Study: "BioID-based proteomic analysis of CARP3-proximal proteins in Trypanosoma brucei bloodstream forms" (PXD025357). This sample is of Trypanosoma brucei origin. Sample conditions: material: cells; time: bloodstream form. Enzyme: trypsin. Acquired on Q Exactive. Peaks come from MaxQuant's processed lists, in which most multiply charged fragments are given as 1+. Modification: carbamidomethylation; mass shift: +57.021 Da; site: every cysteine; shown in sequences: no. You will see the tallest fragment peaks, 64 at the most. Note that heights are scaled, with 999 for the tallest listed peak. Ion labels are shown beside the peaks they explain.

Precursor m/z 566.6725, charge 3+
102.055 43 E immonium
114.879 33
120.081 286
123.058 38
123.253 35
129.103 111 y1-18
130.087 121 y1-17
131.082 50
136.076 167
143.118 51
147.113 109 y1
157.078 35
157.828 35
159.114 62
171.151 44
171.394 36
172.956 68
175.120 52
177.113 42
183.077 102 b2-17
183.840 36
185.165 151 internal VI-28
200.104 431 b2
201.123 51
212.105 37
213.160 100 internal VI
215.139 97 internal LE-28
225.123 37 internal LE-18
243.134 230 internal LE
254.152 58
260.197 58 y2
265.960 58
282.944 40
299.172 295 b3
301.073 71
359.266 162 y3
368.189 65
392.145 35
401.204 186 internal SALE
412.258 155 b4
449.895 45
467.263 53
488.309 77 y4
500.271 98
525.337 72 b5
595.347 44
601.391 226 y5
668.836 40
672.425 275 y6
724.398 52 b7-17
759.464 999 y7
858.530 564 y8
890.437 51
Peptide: AQVILESVVSALEVLK (0.99)
Theoretical neutral mass: 1696.9975 Da
Precursor mass error: -1.1 ppm
Backbone bonds with an ion: 12 of 15